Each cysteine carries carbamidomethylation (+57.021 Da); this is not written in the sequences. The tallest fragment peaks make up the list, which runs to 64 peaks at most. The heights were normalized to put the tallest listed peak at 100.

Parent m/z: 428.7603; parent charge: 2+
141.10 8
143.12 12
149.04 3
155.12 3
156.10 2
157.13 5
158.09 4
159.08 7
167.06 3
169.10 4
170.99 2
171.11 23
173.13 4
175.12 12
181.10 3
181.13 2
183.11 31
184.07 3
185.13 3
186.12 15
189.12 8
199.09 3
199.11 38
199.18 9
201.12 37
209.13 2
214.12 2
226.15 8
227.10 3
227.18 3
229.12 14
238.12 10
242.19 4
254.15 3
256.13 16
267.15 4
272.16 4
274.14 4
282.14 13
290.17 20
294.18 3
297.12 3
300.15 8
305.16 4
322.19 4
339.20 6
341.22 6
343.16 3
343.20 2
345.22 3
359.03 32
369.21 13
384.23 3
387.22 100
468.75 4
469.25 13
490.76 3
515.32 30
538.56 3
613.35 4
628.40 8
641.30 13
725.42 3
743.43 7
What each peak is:
- y2 +GL, 189.12
- y3 +T, 290.17
- y4 +P, 387.22
- y5 +K, 515.32
- y6 +L, 628.40
- y7 +D, 743.43
- b2 +LD, 229.12
- b7, 725.42
- y2-H2O, 171.11
- y3-H2O, 272.16
- y4-H2O, 369.21
- a2, 201.12
- PTG-H2O internal, 238.12
- PTG internal, 256.13
- KPTG internal, 384.23
Candidates, best first:
#1 LDLKPTGL (confidence 99%)
Modified residues: none
Chemical formula: C39H69N9O12
Backbone bonds with an ion: 7 of 7
Observed mass: 855.506 Da
Specificity: one end was not made by the enzyme
Order not shown by the fragments: none

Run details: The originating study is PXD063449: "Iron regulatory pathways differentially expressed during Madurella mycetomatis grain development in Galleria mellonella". Sample origin: Madurella mycetomatis. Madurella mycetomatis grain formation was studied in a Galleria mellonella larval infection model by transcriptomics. Sample conditions: strain: MM55; material: mycelia; treatment: iron limitation; time: 7 days; medium: iron-deplete yeast nitrogen base with glucose and glutamine, pH 6.5; extract: SDS lysate, FASP tryptic digest. Digested with trypsin. Instrument: Q Exactive; fragmentation: HCD.